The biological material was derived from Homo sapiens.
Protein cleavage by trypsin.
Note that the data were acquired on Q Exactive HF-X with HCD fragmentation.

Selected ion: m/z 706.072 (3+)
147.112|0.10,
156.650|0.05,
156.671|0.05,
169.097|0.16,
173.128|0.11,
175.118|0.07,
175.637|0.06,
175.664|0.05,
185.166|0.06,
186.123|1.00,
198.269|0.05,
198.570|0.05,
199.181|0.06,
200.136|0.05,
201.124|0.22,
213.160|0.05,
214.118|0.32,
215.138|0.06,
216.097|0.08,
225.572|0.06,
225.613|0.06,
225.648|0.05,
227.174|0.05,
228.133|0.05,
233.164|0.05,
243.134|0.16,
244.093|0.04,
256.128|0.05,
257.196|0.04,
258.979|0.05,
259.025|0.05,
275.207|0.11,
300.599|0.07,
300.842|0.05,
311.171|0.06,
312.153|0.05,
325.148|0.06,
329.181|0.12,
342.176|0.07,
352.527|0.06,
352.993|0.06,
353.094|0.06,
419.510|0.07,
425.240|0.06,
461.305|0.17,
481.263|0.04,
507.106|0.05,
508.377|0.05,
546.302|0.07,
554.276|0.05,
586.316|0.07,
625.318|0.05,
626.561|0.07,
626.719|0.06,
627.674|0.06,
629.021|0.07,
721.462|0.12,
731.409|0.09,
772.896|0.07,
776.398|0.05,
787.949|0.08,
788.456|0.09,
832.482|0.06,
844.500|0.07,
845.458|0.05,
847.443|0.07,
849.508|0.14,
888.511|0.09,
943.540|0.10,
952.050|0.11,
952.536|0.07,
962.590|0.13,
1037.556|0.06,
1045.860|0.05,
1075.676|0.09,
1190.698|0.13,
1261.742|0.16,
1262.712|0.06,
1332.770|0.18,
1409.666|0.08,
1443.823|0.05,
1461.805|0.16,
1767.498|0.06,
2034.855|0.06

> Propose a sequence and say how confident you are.
NVQSLLEAADLLQFLSVKK [0.99]

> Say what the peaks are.
147.112 y1 | 173.128 SL-CO internal | 186.123 a2 | 199.181 LL-CO internal | 201.124 SL internal | 214.118 b2 | 215.138 LE-CO internal | 216.097 QS internal | 227.174 LL internal | 228.133 VQ internal | 243.134 LE internal | 257.196 y2-H2O | 275.207 y2 | 311.171 QSL-H2O internal | 325.148 b3-NH3 | 329.181 QSL internal | 342.176 b3 | 461.305 y4 | 721.462 y6 | 731.409 y13++ | 787.949 y14++ | 788.456 y14++ M+1 | 832.482 y7-NH3 | 844.500 y15++ | 849.508 y7 | 943.540 y17-NH3++ | 952.050 y17++ | 962.590 y8 | 1075.676 y9 | 1190.698 y10 | 1261.742 y11 | 1332.770 y12 | 1443.823 y13-H2O | 1461.805 y13

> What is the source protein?
Kelch-like protein 23 (KLHL23, Q8NBE8), residues 106 to 124.

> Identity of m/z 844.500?
m/z 844.500 corresponds to y15++, i.e. the last 15 residues (LLEAADLLQFLSVKK), charge 2+.